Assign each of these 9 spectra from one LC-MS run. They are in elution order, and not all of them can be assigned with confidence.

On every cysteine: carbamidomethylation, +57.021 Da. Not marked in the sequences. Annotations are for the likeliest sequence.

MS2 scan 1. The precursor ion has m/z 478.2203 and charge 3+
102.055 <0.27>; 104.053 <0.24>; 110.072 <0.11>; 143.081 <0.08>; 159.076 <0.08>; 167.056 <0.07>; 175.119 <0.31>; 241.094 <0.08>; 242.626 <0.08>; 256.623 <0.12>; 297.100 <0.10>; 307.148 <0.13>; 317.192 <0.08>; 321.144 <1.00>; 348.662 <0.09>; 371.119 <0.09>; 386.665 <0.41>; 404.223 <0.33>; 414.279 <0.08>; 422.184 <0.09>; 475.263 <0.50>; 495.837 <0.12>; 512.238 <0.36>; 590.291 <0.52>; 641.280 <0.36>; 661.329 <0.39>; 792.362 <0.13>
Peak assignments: 175.119 = y1 +R | 317.192 = y3 +AA | 404.223 = y4 +S | 475.263 = y5 +A | 590.291 = y6 +D | 661.329 = y7 +A | 792.362 = y8 +M | 512.238 = b4 | 256.623 = b4 2+ | 641.280 = b5 +E | 321.144 = b5 2+ | 386.665 = b6 2+ +M | 422.184 = b7 2+ +A | 143.081 = int. AA | 159.076 = int. AS | 102.055 = immonium E | 104.053 = immonium M | 110.072 = immonium H
Putative peptide: SMRHEMADASAAR, probability 0.99
Elemental formula: C55H93N21O20S2
Theoretical neutral mass: 1431.6347 Da
Explained intensity: 87%
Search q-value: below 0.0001
Source protein: Polyisoprenylphosphate hexose-1-phosphotransferase hfsE (hfsE, A0A0H3CAU6)
Taxon: Caulobacter vibrioides
Order not shown by the fragments: S1-H4

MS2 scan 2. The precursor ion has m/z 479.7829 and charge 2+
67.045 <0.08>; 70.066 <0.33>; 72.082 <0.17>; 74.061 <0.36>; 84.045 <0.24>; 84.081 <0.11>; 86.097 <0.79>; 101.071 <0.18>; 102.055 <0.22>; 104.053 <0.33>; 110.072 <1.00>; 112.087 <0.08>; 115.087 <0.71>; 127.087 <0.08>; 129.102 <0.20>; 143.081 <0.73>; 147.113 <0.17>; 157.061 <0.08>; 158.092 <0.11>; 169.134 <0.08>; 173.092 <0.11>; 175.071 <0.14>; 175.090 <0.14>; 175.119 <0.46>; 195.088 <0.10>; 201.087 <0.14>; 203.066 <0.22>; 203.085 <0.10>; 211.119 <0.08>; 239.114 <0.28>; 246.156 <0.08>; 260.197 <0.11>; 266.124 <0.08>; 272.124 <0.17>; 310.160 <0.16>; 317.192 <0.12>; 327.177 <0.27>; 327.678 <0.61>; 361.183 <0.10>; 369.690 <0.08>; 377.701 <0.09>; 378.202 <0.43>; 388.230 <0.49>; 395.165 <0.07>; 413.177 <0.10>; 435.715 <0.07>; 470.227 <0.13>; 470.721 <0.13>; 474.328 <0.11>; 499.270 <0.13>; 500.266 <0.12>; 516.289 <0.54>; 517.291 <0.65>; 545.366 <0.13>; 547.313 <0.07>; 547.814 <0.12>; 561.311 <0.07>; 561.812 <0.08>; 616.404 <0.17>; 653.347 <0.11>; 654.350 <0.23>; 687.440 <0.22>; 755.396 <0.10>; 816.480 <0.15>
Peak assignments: 147.113 = y1 +K | 260.197 = y2 +L | 474.328 = y4 +TL | 545.366 = y5 +A | 616.404 = y6 +A | 687.440 = y7 +A | 816.480 = y8 +E | 143.081 = b2 +AA | 272.124 = b3 +E | 129.102 = y1-H2O | 115.087 = a2 | 74.061 = immonium T | 84.045 = immonium E-H2O | 84.081 = immonium K-NH3 | 86.097 = immonium L/I | 102.055 = immonium E
Putative peptide: AAEAAATLLK, probability 0.99
Elemental formula: C42H75N11O14
Theoretical neutral mass: 957.5495 Da
Explained intensity: 33%
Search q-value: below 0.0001
Source protein: MA superfamily peptidase (CCNA_01121, A0A0H3C5N3)
Taxon: Caulobacter vibrioides
Order not shown by the fragments: T7-L8

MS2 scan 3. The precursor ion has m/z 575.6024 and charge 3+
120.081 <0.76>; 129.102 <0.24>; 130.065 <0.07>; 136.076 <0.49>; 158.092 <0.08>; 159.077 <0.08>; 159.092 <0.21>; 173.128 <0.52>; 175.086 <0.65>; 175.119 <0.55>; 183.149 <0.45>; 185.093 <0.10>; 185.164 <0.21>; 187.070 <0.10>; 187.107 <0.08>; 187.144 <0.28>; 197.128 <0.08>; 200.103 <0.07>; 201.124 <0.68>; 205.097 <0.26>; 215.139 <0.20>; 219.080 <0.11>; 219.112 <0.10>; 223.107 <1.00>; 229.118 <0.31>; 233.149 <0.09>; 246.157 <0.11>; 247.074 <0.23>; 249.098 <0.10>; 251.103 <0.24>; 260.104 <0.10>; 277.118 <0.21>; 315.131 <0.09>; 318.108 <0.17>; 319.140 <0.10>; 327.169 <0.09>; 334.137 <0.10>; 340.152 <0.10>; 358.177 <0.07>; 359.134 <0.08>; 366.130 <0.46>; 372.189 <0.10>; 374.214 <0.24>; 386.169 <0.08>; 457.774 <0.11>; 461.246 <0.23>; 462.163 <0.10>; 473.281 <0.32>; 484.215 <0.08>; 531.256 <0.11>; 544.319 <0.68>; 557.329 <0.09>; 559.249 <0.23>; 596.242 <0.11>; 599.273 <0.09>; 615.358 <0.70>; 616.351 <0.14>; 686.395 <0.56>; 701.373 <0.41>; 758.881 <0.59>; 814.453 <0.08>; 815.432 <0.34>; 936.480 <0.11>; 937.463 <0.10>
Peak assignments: 175.119 = y1 +R | 246.157 = y2 +A | 374.214 = y3 +Q | 473.281 = y4 +V | 544.319 = y5 +A | 615.358 = y6 +A | 686.395 = y7 +A | 814.453 = y8 +Q | 251.103 = b2 +SY | 366.130 = b3 +D | 596.242 = b5 +MV | 158.092 = y1-NH3 | 223.107 = a2 | 315.131 = int. DAQ | 386.169 = int. DAQA | 136.076 = immonium Y
Putative peptide: SYDMVEDAQAAAVQAR, probability 0.99
Elemental formula: C71H113N21O27S
Theoretical neutral mass: 1723.7835 Da
Explained intensity: 37%
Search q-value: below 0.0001
Source protein: Zinc metalloprotease (CCNA_02914, A0A0H3CAA6)
Taxon: Caulobacter vibrioides
Order not shown by the fragments: S1-Y2, M4-V5, E6-A8

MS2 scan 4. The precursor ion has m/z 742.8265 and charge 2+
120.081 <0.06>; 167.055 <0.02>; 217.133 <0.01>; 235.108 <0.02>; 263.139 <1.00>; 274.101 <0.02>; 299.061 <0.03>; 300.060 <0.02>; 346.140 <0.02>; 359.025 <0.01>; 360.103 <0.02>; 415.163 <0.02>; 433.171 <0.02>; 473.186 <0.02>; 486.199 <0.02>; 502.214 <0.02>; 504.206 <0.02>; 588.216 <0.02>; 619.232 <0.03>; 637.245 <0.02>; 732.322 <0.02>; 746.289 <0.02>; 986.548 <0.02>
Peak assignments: 263.139 = y2 +PF | 637.245 = b6 | 346.140 = b3-H2O | 433.171 = b4-H2O | 504.206 = b5-H2O | 619.232 = b6-H2O | 732.322 = b7-H2O | 235.108 = int. SF | 274.101 = int. SAD | 360.103 = int. DDE | 473.186 = int. LDDE | 120.081 = immonium F
Putative peptide: ESFSADLDDEIPF, probability 0.60

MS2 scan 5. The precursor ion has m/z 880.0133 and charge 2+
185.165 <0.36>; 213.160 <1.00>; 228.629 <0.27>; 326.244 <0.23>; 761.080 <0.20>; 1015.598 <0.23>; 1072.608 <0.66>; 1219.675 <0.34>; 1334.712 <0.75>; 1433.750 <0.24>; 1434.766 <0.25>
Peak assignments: 1015.598 = y9 | 1072.608 = y10 +G | 1219.675 = y11 +F | 1334.712 = y12 +D | 1433.750 = y13 +V | 213.160 = b2 +VL | 326.244 = b3 +I | 185.165 = a2 | 1434.766 = y13 13C
Putative peptide: VLIVDFGSQVTQLIAR, probability 0.90
Elemental formula: C80H135N21O23
Theoretical neutral mass: 1758.0040 Da
Explained intensity: 90%
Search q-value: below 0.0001
Source protein: GMP synthase [glutamine-hydrolyzing] (guaA, B8GVI7)
Taxon: Caulobacter vibrioides
Order not shown by the fragments: V1-L2, S8-R16

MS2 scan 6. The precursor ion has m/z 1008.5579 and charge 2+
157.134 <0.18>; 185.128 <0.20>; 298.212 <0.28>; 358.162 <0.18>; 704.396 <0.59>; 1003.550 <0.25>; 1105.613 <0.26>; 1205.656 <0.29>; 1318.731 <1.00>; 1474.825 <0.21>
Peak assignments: 704.396 = y7 | 1003.550 = y9 +WL | 1205.656 = y11 +TT | 1318.731 = y12 +L | 1474.825 = y14 +GV | 185.128 = b2 +AL | 298.212 = b3 +I | 157.134 = a2 | 358.162 = int. IED
Putative peptide: ALIEDGVLTTWLLNTSAAK, probability 0.90
Elemental formula: C91H150N22O29
Theoretical neutral mass: 2015.0939 Da
Explained intensity: 92%
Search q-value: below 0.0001
Source protein: Zn-dependent protease family protein (CCNA_00311, A0A0H3C495)
Taxon: Caulobacter vibrioides
Order not shown by the fragments: A1-L2, E4-D5, G6-V7, W11-L12, L13-K19

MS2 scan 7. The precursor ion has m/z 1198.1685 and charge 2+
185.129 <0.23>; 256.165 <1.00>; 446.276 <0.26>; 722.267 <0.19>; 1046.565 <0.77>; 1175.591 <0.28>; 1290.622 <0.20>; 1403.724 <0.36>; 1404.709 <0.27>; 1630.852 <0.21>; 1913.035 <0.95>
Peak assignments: 446.276 = y4 | 1046.565 = y10 | 1175.591 = y11 +E | 1290.622 = y12 +D | 1403.724 = y13 +L | 1913.035 = y18 | 185.129 = b2 +AL | 256.165 = b3 +A
Putative peptide: ALAVQPSVLLLDEPFGALDATVR, probability 0.90
Elemental formula: C109H179N27O33
Theoretical neutral mass: 2394.3159 Da
Explained intensity: 86%
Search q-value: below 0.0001
Source protein: Sulfate/thiosulfate import ATP-binding protein CysA (cysA, Q9A7X1)
Taxon: Caulobacter vibrioides
Order not shown by the fragments: A1-L2, V4-Q5, P6-L10, P14-D19, A20-R23

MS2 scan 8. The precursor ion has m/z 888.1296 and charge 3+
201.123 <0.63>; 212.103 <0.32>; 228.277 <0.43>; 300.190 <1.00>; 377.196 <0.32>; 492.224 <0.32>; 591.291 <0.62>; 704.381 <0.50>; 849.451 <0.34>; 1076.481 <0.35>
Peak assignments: 377.196 = y3 +MAR | 492.224 = y4 +D | 591.291 = y5 +V | 704.381 = y6 +L | 201.123 = b2 +SL | 300.190 = b3 +V | 212.103 = int. PN
Putative peptide: SLVLYIDDTLPNAEETALLVDMAR, probability 0.90
Elemental formula: C117H192N28O40S
Theoretical neutral mass: 2661.3571 Da
Explained intensity: 77%
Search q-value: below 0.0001
Source protein: Soluble lytic murein transglycosylase SdpA (sdpA, A0A0H3C7P1)
Taxon: Caulobacter vibrioides
Order not shown by the fragments: S1-L2, L4-L18, M22-R24

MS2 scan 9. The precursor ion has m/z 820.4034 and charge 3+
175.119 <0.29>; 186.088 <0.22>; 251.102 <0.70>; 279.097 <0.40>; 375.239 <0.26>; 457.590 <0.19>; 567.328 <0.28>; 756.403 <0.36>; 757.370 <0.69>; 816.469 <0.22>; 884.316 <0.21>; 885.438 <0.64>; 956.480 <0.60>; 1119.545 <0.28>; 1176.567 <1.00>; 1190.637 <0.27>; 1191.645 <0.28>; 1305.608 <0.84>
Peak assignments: 175.119 = y1 +R | 756.403 = y6 | 885.438 = y7 +E | 956.480 = y8 +A | 1119.545 = y9 +Y | 1176.567 = y10 +G | 1305.608 = y11 +E | 186.088 = b2 +NA | 567.328 = int. PAWLV
Putative peptide: NAPAAYPAWLVEGYAEYFATVR, probability 0.90
Elemental formula: C117H163N27O32
Theoretical neutral mass: 2458.1957 Da
Explained intensity: 58%
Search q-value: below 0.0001
Source protein: MA superfamily peptidase (CCNA_01122, A0A0H3C6I6)
Taxon: Caulobacter vibrioides
Order not shown by the fragments: N1-A2, P3-V11, Y17-V21

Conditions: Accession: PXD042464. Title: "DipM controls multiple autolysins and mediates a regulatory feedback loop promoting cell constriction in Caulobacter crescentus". Sample from Caulobacter vibrioides. Sample conditions: strain: NA1000 derivative; material: cells; extract: anti-FLAG co-immunoprecipitation after formaldehyde crosslinking. Proteolytic enzyme: trypsin. Mass spectrometer: Q Exactive Plus. Fragmentation method: HCD.